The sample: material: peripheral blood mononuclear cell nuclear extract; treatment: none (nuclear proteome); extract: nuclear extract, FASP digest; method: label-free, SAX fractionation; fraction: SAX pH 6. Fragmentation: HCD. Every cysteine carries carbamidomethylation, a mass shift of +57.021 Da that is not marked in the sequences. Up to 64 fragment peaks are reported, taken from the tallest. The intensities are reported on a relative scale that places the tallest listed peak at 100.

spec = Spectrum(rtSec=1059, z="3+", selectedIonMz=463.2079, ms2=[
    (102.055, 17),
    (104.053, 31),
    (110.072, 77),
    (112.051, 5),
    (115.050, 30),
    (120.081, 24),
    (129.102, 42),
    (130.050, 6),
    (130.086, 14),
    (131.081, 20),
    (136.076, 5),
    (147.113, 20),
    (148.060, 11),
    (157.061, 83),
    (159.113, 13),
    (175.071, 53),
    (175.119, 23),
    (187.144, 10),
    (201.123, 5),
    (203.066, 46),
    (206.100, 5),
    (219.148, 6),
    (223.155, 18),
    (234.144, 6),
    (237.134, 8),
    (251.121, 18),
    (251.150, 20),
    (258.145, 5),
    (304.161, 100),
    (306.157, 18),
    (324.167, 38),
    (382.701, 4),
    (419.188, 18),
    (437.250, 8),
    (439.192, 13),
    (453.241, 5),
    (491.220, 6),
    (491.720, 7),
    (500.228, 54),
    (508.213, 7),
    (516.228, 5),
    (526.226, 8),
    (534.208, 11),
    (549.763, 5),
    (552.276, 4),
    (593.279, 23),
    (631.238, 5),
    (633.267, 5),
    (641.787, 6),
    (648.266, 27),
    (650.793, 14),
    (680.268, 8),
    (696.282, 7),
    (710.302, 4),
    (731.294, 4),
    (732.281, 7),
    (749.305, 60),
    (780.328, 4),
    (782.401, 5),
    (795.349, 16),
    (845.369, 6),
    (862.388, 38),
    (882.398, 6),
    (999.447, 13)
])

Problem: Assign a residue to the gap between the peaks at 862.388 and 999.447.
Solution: The difference is 137.059, which corresponds to histidine (H), residue mass 137.059.

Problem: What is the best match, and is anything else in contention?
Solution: SDSVHITNDDER, probability 0.99

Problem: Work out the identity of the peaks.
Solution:
175.119	y1
304.161	y2
419.188	y3
749.305	y6
862.388	y7
999.447	y8
500.228	y8++
549.763	y9++
593.279	y10++
650.793	y11++
203.066	b2
526.226	b5
631.238	y5-NH3
731.294	y6-H2O
732.281	y6-NH3
845.369	y7-NH3
491.220	y8-H2O++
491.720	y8-NH3++
641.787	y11-H2O++
508.213	b5-H2O
175.071	a2
223.155	int. HI-CO
237.134	int. VH
251.150	int. HI
306.157	int. SVH-H2O
324.167	int. SVH
437.250	int. SVHI
439.192	int. DSVH
102.055	immonium E
110.072	immonium H

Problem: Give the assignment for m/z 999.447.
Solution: The signal at m/z 999.447 corresponds to y8, namely the last 8 residues (HITNDDER), charge 1+.

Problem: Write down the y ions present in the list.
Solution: y1, y2, y3, y6, y7, y8, y9, y10 and y11.